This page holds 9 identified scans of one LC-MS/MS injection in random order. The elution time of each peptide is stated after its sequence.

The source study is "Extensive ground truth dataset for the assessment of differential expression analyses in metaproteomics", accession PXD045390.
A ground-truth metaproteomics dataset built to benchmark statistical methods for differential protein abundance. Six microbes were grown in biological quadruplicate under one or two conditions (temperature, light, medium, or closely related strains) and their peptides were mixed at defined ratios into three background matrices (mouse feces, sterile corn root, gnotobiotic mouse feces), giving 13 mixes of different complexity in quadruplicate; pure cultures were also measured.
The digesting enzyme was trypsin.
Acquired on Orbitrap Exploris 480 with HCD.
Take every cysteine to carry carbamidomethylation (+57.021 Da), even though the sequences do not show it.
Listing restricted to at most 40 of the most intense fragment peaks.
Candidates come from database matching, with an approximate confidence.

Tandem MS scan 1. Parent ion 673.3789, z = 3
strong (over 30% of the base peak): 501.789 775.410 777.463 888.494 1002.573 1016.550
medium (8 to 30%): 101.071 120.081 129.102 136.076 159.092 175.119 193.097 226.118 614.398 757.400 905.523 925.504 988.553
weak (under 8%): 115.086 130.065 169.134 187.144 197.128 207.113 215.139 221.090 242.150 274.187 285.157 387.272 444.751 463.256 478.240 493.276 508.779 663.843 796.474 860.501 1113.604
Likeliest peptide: GYTRPVTLQPQYNLLVR
P(correct): 99%
What each peak is: 175.119 y1 | 274.187 y2 | 387.272 y3 | 614.398 y5 | 777.463 y6 | 905.523 y7 | 1002.573 y8 | 501.789 y8²⁺ | 221.090 b2 | 478.240 b4 | 775.410 b7 | 888.494 b8 | 444.751 b8²⁺ | 1016.550 b9 | 508.779 b9²⁺ | 1113.604 b10 | 493.276 y8-NH3²⁺ | 757.400 b7-H2O | 193.097 a2 | 860.501 a8 | 988.553 a9 | 169.134 int. PV-CO | 187.144 int. TL-CO | 197.128 int. PV | 215.139 int. TL | 226.118 int. QP | 242.150 int. LQ | 101.071 immonium Q | 136.076 immonium Y
RT: 87.6 min

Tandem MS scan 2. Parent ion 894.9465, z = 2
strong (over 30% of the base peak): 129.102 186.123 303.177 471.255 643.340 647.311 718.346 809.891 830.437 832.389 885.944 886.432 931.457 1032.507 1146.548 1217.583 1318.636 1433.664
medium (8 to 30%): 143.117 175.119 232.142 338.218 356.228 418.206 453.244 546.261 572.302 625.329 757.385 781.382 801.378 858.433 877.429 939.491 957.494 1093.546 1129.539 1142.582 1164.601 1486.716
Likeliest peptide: GIGKDTANTVNATQDAGR
P(correct): 99%
What each peak is: 175.119 y1 | 232.142 y2 | 303.177 y3 | 418.206 y4 | 546.261 y5 | 647.311 y6 | 718.346 y7 | 832.389 y8 | 931.457 y9 | 1032.507 y10 | 1146.548 y11 | 1217.583 y12 | 1318.636 y13 | 1433.664 y14 | 781.382 y15²⁺ | 809.891 y16²⁺ | 356.228 b4 | 471.255 b5 | 572.302 b6 | 643.340 b7 | 757.385 b8 | 858.433 b9 | 957.494 b10 | 1142.582 b12 | 1486.716 b15 | 801.378 y16-NH3²⁺ | 338.218 b4-H2O | 453.244 b5-H2O | 625.329 b7-H2O | 939.491 b10-H2O | 143.117 a2 | 830.437 a9 | 885.944 p-H2O²⁺ | 886.432 p-NH3²⁺ | 186.123 int. GK
RT: 42.2 min

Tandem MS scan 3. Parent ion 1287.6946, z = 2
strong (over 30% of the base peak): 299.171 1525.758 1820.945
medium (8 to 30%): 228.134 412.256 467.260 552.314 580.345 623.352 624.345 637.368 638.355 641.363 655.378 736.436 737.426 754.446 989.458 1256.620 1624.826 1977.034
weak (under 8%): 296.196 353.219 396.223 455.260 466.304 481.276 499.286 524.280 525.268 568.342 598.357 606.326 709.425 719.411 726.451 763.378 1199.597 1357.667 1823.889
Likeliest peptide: NLAISVGVPVVPATGPLPEDMAEVAK
P(correct): 99%
What each peak is: 989.458 y9 | 1199.597 y11 | 1256.620 y12 | 1357.667 y13 | 1525.758 y15 | 1624.826 y16 | 1820.945 y18 | 1977.034 y20 | 228.134 b2 | 299.171 b3 | 412.256 b4 | 499.286 b5 | 598.357 b6 | 655.378 b7 | 754.446 b8 | 481.276 b5-H2O | 580.345 b6-H2O | 637.368 b7-H2O | 638.355 b7-NH3 | 736.436 b8-H2O | 737.426 b8-NH3 | 726.451 a8 | 296.196 int. VPV | 353.219 int. VGVP
RT: 122.1 min

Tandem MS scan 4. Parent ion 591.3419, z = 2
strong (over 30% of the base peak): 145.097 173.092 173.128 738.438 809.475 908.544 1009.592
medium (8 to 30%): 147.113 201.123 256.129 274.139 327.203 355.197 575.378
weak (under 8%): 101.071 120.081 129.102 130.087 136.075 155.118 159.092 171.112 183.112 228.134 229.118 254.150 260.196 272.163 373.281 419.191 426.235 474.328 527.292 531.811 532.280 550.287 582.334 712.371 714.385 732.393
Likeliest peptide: TATVAYTTLLK
P(correct): 99%
What each peak is: 147.113 y1 | 260.196 y2 | 373.281 y3 | 474.328 y4 | 575.378 y5 | 738.438 y6 | 809.475 y7 | 908.544 y8 | 1009.592 y9 | 173.092 b2 | 274.139 b3 | 129.102 y1-H2O | 130.087 y1-NH3 | 531.811 y10-H2O²⁺ | 256.129 b3-H2O | 355.197 b4-H2O | 426.235 b5-H2O | 145.097 a2 | 582.334 p-H2O²⁺ | 171.112 int. VA | 173.128 int. TV-CO | 183.112 int. TV-H2O | 201.123 int. TV | 254.150 int. ATV-H2O | 272.163 int. ATV | 136.075 immonium Y
RT: 79.5 min

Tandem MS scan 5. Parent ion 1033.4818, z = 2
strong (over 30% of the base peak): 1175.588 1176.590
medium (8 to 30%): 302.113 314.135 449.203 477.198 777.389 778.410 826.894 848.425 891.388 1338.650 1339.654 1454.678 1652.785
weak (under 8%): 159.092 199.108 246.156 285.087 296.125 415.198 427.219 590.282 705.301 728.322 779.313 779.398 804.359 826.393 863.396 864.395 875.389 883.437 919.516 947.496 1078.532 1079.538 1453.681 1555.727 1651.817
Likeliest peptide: WDLPTDYPMVAPAYAEAR
P(correct): 90%
What each peak is: 246.156 y2 | 777.389 y7 | 848.425 y8 | 947.496 y9 | 1078.532 y10 | 1175.588 y11 | 1338.650 y12 | 1453.681 y13 | 826.393 y15²⁺ | 302.113 b2 | 415.198 b3 | 728.322 b6 | 891.388 b7 | 863.396 a7 | 199.108 int. PT | 296.125 int. PTD-H2O | 314.135 int. PTD | 427.219 int. DLPT | 477.198 int. PTDY | 159.092 immonium W | 864.395 a7 13C
RT: 118.4 min

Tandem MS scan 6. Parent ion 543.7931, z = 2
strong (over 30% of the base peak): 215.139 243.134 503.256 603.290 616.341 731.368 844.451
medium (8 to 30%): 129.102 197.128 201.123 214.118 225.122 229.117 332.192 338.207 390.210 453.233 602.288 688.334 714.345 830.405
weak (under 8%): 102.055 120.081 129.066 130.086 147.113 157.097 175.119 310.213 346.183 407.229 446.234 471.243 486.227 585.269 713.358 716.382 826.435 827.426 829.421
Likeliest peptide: EIIDLGNGQK
P(correct): 99%
What each peak is: 147.113 y1 | 332.192 y3 | 446.234 y4 | 503.256 y5 | 616.341 y6 | 731.368 y7 | 844.451 y8 | 243.134 b2 | 471.243 b4 | 129.102 y1-H2O | 130.086 y1-NH3 | 486.227 y5-NH3 | 713.358 y7-H2O | 714.345 y7-NH3 | 826.435 y8-H2O | 827.426 y8-NH3 | 225.122 b2-H2O | 338.207 b3-H2O | 453.233 b4-H2O | 102.055 a1 | 215.139 a2 | 201.123 int. ID-CO | 229.117 int. ID
RT: 65.0 min

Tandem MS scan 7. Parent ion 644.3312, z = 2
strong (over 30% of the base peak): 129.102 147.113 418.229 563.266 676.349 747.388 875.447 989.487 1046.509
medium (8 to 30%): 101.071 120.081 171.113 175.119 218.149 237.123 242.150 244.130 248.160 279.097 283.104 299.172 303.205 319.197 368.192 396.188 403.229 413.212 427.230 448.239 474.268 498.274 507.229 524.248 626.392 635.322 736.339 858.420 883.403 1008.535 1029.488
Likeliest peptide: AGLGNQALDEATK
P(correct): 99%
What each peak is: 147.113 y1 | 248.160 y2 | 319.197 y3 | 448.239 y4 | 563.266 y5 | 676.349 y6 | 747.388 y7 | 875.447 y8 | 989.487 y9 | 1046.509 y10 | 242.150 b3 | 299.172 b4 | 413.212 b5 | 129.102 y1-H2O | 858.420 y8-NH3 | 1029.488 y10-NH3 | 396.188 b5-NH3 | 524.248 b6-NH3 | 101.071 a2 | 635.322 p-H2O²⁺ | 171.113 int. GL | 427.230 int. NQAL
RT: 56.8 min

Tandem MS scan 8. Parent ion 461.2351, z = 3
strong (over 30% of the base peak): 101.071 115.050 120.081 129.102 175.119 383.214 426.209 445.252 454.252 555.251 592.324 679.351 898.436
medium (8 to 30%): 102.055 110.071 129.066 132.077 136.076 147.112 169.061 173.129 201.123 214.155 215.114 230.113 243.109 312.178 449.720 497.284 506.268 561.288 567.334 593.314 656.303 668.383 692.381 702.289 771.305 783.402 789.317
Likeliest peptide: GGQQIDDTLAAHR
P(correct): 90%
What each peak is: 175.119 y1 | 312.178 y2 | 383.214 y3 | 454.252 y4 | 567.334 y5 | 668.383 y6 | 783.402 y7 | 898.436 y8 | 449.720 y8²⁺ | 506.268 y9²⁺ | 115.050 b2 | 243.109 b3 | 561.288 y10-H2O²⁺ | 215.114 a3 | 101.071 immonium Q | 110.071 immonium H
Likely also present: RGPDEM[Oxidation]SFGNVR (3+), giving 426.209 b4 | 445.252 y4 | 555.251 b5 | 592.324 y5 | 679.351 y6 | 702.289 b6 | 789.317 b7
RT: 45.6 min

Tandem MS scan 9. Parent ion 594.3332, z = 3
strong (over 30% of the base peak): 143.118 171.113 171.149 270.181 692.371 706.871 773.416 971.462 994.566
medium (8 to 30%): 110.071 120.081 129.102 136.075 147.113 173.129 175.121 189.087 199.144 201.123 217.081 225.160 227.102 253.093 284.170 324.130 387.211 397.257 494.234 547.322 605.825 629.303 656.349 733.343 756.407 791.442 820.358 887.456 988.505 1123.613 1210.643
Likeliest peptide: AVVVTTSEGGQEIILHK
P(correct): 99%
What each peak is: 147.113 y1 | 284.170 y2 | 397.257 y3 | 994.566 y9 | 1123.613 y10 | 1210.643 y11 | 605.825 y11²⁺ | 656.349 y12²⁺ | 706.871 y13²⁺ | 756.407 y14²⁺ | 171.113 b2 | 270.181 b3 | 129.102 y1-H2O | 143.118 a2 | 171.149 int. VV-CO | 173.129 int. VT-CO | 189.087 int. TS | 199.144 int. VV | 201.123 int. VT | 217.081 int. SE | 110.071 immonium H
RT: 69.4 min